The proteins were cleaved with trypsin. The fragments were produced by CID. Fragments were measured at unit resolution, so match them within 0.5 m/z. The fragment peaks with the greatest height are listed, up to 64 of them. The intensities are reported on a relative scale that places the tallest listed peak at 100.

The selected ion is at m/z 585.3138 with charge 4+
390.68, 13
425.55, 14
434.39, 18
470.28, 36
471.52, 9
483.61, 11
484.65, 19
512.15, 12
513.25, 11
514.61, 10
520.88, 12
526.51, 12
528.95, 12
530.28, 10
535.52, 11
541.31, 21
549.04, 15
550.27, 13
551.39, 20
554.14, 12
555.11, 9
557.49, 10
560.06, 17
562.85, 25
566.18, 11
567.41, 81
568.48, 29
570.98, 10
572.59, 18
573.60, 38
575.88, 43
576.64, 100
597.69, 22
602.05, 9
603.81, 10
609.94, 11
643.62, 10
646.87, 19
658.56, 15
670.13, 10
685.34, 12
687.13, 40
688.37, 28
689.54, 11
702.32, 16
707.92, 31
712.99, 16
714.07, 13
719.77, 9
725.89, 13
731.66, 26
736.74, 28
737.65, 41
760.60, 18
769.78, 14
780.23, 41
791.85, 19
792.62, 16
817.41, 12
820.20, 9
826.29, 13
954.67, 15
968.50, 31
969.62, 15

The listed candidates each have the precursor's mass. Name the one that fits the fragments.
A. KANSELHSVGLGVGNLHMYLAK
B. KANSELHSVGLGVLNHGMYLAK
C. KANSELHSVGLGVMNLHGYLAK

Choice C, KANSELHSVGLGVMNLHGYLAK. Counting the matched b and y ions gives 24 for A, 24 for B and 28 for C.

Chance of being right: 99%
Annotated peaks: 434.39 -> b(8)++, 530.28 -> b(5), 551.39 -> y(5), 573.60 -> y(10)++, 602.05 -> y(11)++, 646.87 -> b(13)++ or y(18)+++, 658.56 -> y(12)++, 687.13 -> y(13)++, 736.74 -> y(14)++, 737.65 -> y(21)+++, 780.23 -> y(15)++ or b(7)